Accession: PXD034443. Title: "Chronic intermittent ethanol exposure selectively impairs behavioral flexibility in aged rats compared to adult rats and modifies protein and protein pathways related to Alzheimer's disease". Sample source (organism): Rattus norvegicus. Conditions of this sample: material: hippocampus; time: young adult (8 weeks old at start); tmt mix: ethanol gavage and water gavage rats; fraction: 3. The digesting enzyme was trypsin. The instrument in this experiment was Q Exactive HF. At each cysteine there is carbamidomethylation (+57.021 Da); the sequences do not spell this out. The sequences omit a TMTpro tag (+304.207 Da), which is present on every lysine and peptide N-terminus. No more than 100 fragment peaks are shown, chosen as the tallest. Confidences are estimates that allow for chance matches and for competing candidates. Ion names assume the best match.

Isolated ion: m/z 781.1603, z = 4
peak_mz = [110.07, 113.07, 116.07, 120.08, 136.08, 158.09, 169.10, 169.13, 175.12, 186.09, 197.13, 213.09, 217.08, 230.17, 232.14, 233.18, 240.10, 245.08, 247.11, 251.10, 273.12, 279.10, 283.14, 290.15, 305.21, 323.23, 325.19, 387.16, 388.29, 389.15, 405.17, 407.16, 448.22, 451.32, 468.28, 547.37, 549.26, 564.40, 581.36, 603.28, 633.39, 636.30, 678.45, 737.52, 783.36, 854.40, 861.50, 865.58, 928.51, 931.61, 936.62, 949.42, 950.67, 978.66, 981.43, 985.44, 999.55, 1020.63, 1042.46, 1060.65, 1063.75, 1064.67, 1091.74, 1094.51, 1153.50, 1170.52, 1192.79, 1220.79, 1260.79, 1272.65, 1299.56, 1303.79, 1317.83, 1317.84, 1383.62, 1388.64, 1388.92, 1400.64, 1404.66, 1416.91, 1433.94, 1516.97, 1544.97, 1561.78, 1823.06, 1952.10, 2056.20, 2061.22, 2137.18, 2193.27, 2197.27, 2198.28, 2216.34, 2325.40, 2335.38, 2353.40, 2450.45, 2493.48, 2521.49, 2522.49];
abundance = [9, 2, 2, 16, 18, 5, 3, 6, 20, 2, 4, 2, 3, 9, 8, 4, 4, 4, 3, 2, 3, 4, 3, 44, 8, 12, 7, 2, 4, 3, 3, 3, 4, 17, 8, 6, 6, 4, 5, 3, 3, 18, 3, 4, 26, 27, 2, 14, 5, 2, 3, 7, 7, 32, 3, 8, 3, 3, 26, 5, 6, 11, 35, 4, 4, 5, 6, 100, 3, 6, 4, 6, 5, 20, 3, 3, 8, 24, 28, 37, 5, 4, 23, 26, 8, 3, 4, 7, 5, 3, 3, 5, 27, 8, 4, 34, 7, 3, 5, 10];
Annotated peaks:
1220.79: b5+
1416.91: b7+
1091.74: b4+
978.66: b3+
854.40: y8+
783.36: y7+
1042.46: y10+
1544.97: b8+
1317.84: b6+
175.12: y1+
636.30: y6+
136.08: imm Y
120.08: imm F
865.58: b2+
305.21: tag ion
985.44: y9+
1388.92: a7+
232.14: y2+
1823.06: b10+
325.19: internal PVQ
950.67: a3+
169.13: internal PV-CO
1192.79: a5+
549.26: y5+
1063.75: a4+
2137.18: b13+
1170.52: y11+
158.09: y1-NH3+
1516.97: a8+
737.52: b1+
1153.50: y11-NH3+
279.10: internal YD
197.13: internal PV
245.08: internal DE
448.22: y4+
1299.56: y12+
1952.10: b11+
217.08: internal SE
603.28: internal PVQYD
407.16: internal QYD
186.09: internal QG
Rank 1: KQLIEPVQYDEQGMAFSTSEGR - 99%
Calculated monoisotopic mass: 3120.6047 Da
Error: +2.4 ppm
Matched intensity: 56%
Cleavages seen: 19 of 21
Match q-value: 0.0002
Precursor neutral mass: 3120.612 Da